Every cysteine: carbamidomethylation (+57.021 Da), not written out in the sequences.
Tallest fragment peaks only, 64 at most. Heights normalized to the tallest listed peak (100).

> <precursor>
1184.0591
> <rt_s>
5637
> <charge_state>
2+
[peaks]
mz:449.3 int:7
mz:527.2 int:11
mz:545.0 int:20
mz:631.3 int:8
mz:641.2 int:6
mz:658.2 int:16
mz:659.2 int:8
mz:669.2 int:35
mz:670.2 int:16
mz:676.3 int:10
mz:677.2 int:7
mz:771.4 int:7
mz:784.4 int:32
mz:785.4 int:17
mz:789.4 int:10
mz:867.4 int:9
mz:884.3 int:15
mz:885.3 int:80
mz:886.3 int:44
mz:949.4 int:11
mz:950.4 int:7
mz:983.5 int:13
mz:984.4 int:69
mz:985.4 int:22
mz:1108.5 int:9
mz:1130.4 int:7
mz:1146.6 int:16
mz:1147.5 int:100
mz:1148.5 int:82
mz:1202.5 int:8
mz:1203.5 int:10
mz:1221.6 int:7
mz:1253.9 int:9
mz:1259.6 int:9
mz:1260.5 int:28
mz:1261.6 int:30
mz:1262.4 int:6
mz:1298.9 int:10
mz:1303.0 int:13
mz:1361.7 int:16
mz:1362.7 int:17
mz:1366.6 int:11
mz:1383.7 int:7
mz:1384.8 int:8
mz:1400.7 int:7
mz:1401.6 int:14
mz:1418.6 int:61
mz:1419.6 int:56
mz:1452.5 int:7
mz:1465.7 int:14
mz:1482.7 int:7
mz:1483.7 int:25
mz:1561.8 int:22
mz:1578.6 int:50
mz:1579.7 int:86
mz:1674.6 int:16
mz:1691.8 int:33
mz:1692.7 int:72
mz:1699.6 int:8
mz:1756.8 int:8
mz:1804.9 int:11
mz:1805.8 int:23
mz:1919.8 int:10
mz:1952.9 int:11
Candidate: SAGEAFIICGTLYVTN(deam)GYSGGTK, probability 0.95
Precursor error: -2.7 ppm | Matched intensity: 65% | Cleavages seen: 12 of 22 | Neutral mass: 2366.104 Da | Order not fixed by the main ion series: S1-F6, G17-Y18, S19-K23
Annotation: 1147.5 is y11 | 1148.5 is y11 iso1 | 885.3 is y9 | 984.4 is y10 | 1418.6 is y14 | 1419.6 is y14 iso1 | 1578.6 is y15 | 886.3 is y9 iso1 | 669.2 is y7 | 1691.8 is y16 | 784.4 is y8 | 1260.5 is y12 | 985.4 is y10 iso1 | 1362.7 is y13 iso1 | 785.4 is y8 iso1 | 670.2 is y7 iso1 | 1361.7 is y13 | 658.2 is b7-H2O | 1674.6 is y16-NH3 | 1401.6 is y14-NH3 | 1804.9 is y17 | 949.4 is b9 | 789.4 is b8 | 676.3 is b7 | 867.4 is y9-H2O | 1202.5 is b12-H2O | 659.2 is b7-H2O iso1 | 449.3 is y5 | 950.4 is b9 iso1 | 771.4 is b8-H2O | 1400.7 is y14-H2O | 1130.4 is y11-NH3 | 1482.7 is b14 | 1383.7 is b13

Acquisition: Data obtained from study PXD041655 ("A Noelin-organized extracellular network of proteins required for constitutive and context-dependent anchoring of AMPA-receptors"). Species listed for the study: Mus musculus and Rattus norvegicus. Sample details: method: Orbitrap Elite, nanoLC-MS/MS, CID top-10, positive; genotype: wild type; treatment: affinity purification with anti-His-tag antibody. The protein sample was treated with trypsin for digestion. For these spectra the fragmentation method was CID. MS2 resolution: low (0.5 m/z tolerance).